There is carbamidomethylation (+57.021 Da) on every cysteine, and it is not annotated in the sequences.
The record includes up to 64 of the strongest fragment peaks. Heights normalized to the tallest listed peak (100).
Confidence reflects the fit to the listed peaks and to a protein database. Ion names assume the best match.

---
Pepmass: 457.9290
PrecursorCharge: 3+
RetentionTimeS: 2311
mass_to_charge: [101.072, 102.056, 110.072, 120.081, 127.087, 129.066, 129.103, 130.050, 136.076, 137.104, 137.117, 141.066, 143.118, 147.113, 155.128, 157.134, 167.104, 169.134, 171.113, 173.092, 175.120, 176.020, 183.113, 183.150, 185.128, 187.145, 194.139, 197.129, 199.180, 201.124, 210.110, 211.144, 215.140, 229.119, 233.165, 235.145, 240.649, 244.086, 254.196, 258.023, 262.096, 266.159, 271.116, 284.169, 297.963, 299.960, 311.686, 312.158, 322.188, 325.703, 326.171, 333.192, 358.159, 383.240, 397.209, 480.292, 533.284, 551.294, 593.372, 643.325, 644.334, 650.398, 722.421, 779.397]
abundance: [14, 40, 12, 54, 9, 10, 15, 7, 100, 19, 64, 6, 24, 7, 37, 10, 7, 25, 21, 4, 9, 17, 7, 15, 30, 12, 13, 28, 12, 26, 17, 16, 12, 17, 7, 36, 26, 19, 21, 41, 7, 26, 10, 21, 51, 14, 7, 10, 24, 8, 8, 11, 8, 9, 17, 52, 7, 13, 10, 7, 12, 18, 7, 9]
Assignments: y1 +K[Label:13C(6)15N(2)] = 155.128 | y2 +E = 284.169 | y3 +V = 383.240 | y4 +P = 480.292 | y4(2+) = 240.649 | y5 +L = 593.372 | y6 +E = 722.421 | b2 +GK[Label:13C(6)15N(2)] = 194.139 | b5 +VEE = 551.294 | b7 +VE = 779.397 | y1-H2O = 137.117 | y2-H2O = 266.159 | b5-H2O = 533.284 | immonium E = 102.056
Putative peptide: GK[Label:13C(6)15N(2)]VEEVELPVEK[Label:13C(6)15N(2)]
How sure: 0.99
Precursor mass error: +1.7 ppm
Backbone bonds with an ion: 8 of 11
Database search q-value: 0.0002
Observed mass: 1370.765 Da
Residues whose order the peaks leave open: G1-K2, V3-E5

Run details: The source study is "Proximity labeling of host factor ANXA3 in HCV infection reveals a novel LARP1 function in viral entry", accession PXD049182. Conditions of this sample: organism: Homo sapiens; hepatitis C virus; strain: Huh7.5; material: cell lysate streptavidin pull-down; extract: biotinylated proteins, streptavidin enrichment, in-gel trypsin digest. Protease used: trypsin. Tandem mass spectra were obtained on Q Exactive by means of HCD fragmentation.